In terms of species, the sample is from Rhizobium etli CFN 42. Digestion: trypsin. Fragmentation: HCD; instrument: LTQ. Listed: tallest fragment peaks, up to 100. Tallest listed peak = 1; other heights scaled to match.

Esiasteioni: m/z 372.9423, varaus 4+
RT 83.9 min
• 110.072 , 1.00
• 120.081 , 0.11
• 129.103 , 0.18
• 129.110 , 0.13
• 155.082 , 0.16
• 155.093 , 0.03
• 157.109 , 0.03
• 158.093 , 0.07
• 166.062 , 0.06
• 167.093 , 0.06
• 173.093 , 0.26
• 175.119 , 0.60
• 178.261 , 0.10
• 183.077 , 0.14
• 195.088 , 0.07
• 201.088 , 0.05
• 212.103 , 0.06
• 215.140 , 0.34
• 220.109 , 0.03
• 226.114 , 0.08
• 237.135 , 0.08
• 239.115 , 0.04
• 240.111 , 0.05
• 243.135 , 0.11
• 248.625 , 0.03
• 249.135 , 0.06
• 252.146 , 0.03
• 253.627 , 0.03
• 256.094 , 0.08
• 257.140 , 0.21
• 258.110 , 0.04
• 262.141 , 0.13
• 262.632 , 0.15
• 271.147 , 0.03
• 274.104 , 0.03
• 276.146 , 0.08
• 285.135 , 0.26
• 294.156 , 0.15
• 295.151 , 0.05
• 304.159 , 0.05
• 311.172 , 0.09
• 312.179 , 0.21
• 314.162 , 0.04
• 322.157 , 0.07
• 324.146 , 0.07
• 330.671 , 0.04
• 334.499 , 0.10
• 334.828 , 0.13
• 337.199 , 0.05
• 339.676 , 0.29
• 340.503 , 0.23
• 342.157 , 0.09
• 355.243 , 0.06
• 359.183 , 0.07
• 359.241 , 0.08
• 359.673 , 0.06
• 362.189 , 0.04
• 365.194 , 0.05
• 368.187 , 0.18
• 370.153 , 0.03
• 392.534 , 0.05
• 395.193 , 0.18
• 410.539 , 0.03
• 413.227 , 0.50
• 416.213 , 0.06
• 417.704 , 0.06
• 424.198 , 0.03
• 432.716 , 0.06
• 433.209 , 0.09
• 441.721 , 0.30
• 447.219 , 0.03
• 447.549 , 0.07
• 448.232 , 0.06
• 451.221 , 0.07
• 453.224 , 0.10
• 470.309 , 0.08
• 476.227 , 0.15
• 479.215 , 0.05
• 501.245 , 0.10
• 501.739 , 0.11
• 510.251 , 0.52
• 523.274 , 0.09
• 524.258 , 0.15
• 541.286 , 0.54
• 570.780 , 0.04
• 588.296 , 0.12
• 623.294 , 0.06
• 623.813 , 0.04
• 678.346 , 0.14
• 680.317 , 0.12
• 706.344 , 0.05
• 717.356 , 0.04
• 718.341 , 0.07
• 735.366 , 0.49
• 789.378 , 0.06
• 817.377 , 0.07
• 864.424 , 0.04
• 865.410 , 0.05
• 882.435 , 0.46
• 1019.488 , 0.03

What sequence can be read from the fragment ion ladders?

Charge 4+ and m/z 372.9423 put the neutral mass of the precursor at 1487.740 Da.

Stepping through the y ions from the C-terminus, beginning from water plus a proton (19.018):
y1 175.119: +156.101 = R
y2 312.179: +137.060 = H
y3 413.227: +101.048 = T
y4 541.286: +128.059 = Q
y5 678.346: +137.060 = H
y6 735.366: +57.020 = G
y7 882.435: +147.069 = F
y8 1019.488: +137.053 = H
Difference between MH+ and the last y ion: 469.26 = a stretch that the mass alone does not identify

Putting the steps together: <gap 469.26>HFGHQTHR. This is not a full sequence.

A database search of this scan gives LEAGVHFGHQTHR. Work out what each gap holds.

LEAGV weighs 469.254, for the gap of 469.26.
The peptide's calculated mass is 1487.738 Da.

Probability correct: 0.99
What each peak is:
110.072	Imm-H
120.081	Imm-F
157.109	y1-H2O+
158.093	y1-NH3+
167.093	GH-CO internal
173.093	EA-CO internal
175.119	y1+
183.077	EA-H2O internal
195.088	GH internal
201.088	EA internal
215.140	a2+
237.135	VH internal
239.115	TH internal
243.135	b2+
257.140	HF-CO internal
258.110	EAG internal
262.141	y4-H2O++
262.632	y4-NH3++
271.147	y4++
285.135	HF internal
294.156	GVH internal
295.151	y2-NH3+
312.179	y2+
330.671	y5-H2O++
339.676	y5++
340.503	y8+++
342.157	HFG internal
359.183	y6-H2O++
359.673	y6-NH3++
365.194	AGVH internal
368.187	y6++
392.534	y10+++
413.227	y3+
416.213	y11+++
424.198	GHQT internal
432.716	y7-H2O++
433.209	y7-NH3++
441.721	y7++
479.215	HFGH internal
501.245	y8-H2O++
501.739	y8-NH3++
510.251	y8++
523.274	y4-H2O+
524.258	y4-NH3+
541.286	y4+
588.296	y10++
623.813	y11++
678.346	y5+
717.356	y6-H2O+
718.341	y6-NH3+
735.366	y6+
864.424	y7-H2O+
865.410	y7-NH3+
882.435	y7+
1019.488	y8+